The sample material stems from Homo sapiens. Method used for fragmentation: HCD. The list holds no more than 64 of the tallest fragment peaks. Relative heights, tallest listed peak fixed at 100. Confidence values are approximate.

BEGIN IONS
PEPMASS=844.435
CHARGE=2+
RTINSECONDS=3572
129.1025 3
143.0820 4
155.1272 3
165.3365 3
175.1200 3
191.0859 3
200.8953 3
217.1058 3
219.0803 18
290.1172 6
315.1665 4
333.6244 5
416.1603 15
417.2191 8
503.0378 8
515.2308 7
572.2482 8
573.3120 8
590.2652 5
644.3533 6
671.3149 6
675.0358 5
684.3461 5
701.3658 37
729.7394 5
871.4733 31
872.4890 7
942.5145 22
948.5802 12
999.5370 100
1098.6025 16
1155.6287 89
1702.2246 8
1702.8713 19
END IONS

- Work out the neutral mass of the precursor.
  The neutral mass is 1686.855 Da, from (m/z − 1.00728) × 2.

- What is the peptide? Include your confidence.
  SMASGVGVGAGLGAGVNQR (99%)

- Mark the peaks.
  {"175.12": "y1+", "417.22": "y3+", "573.31": "y5+", "644.35": "y6+", "701.37": "y7+", "871.47": "y9+", "942.51": "y10+", "999.54": "y11+", "1098.60": "y12+", "1155.63": "y13+", "219.08": "b2+", "290.12": "b3+", "590.27": "b7+", "684.35": "y7-NH3+", "416.16": "b5-H2O+", "515.23": "b6-H2O+", "572.25": "b7-H2O+", "671.31": "b8-H2O+", "191.09": "a2+", "315.17": "int ASGV"}

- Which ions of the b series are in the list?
  b2, b3 and b7.

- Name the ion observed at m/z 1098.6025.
  The signal at m/z 1098.6025 corresponds to y12+, namely the last 12 residues (VGAGLGAGVNQR), charge 1+.

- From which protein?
  Transcription factor SOX-2 (SOX2, P48431), residues 138 to 156.